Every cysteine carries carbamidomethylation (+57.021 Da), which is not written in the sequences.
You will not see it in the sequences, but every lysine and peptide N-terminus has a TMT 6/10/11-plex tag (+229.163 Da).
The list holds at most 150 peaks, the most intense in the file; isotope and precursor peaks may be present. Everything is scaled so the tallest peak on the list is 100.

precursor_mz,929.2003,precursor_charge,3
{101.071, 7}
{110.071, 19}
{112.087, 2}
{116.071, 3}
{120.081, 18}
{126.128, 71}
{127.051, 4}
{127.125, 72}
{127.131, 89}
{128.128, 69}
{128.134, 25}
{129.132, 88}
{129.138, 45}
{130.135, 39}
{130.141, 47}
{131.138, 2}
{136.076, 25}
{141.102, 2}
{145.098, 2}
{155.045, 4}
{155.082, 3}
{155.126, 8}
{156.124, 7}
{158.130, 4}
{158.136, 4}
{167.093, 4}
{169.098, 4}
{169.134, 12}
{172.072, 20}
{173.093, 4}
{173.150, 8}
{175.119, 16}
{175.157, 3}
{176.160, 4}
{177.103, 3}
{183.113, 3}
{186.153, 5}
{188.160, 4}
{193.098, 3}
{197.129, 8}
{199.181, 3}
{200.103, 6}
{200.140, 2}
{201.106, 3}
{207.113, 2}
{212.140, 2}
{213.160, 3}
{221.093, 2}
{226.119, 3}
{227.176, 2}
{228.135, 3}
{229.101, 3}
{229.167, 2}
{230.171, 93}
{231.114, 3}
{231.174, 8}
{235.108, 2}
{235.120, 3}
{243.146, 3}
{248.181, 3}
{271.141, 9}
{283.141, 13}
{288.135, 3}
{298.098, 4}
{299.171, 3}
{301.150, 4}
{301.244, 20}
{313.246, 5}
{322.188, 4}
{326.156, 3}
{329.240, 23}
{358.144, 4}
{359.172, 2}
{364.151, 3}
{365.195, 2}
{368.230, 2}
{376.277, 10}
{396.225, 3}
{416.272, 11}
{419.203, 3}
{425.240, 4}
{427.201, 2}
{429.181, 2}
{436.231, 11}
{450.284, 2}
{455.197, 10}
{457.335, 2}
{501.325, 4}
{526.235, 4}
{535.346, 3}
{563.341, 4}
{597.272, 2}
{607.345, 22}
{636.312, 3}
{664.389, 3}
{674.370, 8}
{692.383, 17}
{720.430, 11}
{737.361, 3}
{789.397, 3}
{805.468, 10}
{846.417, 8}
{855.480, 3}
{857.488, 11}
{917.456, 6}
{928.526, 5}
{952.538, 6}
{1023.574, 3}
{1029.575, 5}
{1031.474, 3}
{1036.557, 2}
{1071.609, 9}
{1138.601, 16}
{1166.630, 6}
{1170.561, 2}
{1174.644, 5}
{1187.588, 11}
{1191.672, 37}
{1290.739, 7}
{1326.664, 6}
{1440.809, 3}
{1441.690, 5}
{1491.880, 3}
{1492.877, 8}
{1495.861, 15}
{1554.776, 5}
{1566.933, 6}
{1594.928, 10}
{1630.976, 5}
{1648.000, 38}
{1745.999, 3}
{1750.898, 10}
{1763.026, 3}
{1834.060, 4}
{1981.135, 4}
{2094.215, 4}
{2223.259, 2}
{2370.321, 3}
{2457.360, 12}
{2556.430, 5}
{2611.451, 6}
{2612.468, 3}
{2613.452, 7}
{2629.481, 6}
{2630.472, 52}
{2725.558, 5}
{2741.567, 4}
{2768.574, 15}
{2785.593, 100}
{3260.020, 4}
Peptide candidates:
- VSFELFADKVPKTAENFR, probability 0.99
Modified residues: only the fixed ones | Chemical formula: C121[13C]12H208N27[15N]3O34 | Cleavages seen: 16 of 17 | Observed mass: 2784.579 Da
Labelled peaks:
112.09,immonium R-NH3
120.08,immonium F
126.13,reporter
127.13,reporter
127.13,reporter
128.13,reporter
128.13,reporter
129.13,reporter
129.14,reporter
130.14,reporter
130.14,reporter
131.14,reporter
175.12,y1
230.17,intact tag
231.17,intact tag iso1
283.14,y4++
301.24,a1
322.19,y2
329.24,b1
364.15,int(SFE)
416.27,b2
419.20,y3-NH3
436.23,y3
535.35,a3
563.34,b3
636.31,y5
664.39,a4
674.37,b4-H2O
692.38,b4
737.36,y6
805.47,b5
952.54,b6
1023.57,b7
1138.60,b8
1174.64,y8-NH3
1191.67,y8
1290.74,y9
1495.86,b9
1566.93,a10
1594.93,b10
1630.98,y10-NH3
1648.00,y10
1746.00,y11-NH3
1763.03,y11
1834.06,y12
1981.14,y13
2094.22,y14
2223.26,y15
2370.32,y16
2457.36,y17
2785.59,prec

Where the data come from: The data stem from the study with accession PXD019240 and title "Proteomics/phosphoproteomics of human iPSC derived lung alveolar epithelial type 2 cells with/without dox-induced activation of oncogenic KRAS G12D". Origin (species): Homo sapiens. Sample conditions: strain: iPSC line with NKX2-1 GFP and SFTPC tdTomato reporters; material: iPSC-derived alveolar epithelial type 2 cells; genotype: doxycycline-inducible KRAS G12D in AAVS1; extract: whole proteome; tmt mix: doxycycline vs vehicle. The peptides come from proteins digested with trypsin. The spectra were recorded on Q Exactive HF-X. These are deconvoluted peaks, so an ion of higher charge, the precursor included, can appear at its 1+ m/z.